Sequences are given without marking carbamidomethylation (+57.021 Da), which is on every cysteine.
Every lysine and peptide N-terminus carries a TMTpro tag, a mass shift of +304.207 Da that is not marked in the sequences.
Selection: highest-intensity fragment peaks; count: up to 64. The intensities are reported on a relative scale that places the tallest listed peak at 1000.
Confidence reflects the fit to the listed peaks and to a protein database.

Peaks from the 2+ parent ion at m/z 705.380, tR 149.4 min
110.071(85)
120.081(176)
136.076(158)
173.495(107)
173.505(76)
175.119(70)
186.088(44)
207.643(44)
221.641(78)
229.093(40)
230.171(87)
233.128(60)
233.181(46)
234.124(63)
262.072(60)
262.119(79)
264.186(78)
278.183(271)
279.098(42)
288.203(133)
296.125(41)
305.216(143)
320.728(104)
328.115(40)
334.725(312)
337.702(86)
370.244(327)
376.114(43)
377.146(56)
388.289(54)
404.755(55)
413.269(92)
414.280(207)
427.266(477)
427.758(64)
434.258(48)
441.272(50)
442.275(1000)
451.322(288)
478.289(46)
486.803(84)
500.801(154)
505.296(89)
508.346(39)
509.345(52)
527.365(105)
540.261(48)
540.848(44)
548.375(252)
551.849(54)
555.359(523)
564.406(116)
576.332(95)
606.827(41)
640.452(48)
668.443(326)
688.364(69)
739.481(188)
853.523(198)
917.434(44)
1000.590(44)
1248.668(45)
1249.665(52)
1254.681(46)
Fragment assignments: {"296.125": "y2+", "442.275": "b1+", "555.359": "b2+", "668.443": "b3+", "739.481": "b4+", "370.244": "b4++", "853.523": "b5+", "427.266": "b5++", "1000.590": "b6+", "500.801": "b6++", "279.098": "y2-NH3+", "414.280": "a1+", "527.365": "a2+", "640.452": "a3+", "186.088": "internal AN", "229.093": "internal NN", "234.124": "internal NF-CO", "262.119": "internal NF", "110.071": "Imm-H", "120.081": "Imm-F", "136.076": "Imm-Y", "305.216": "tag ion"}
Top hit: HILANFNNY
Estimated confidence: 0.99
Formula: C59[13C]7H97N15[15N]2O17; Calculated monoisotopic mass: 1408.7424 Da; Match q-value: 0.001; Protein: Translationally-controlled tumor protein (Tpt1, P63028); Peptide ends: one end was not made by the enzyme

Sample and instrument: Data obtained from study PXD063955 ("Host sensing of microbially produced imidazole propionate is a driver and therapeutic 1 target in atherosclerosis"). organism=Mus musculus. Enzyme: trypsin. Mass spectrometer: Orbitrap Fusion. Fragmentation method: HCD.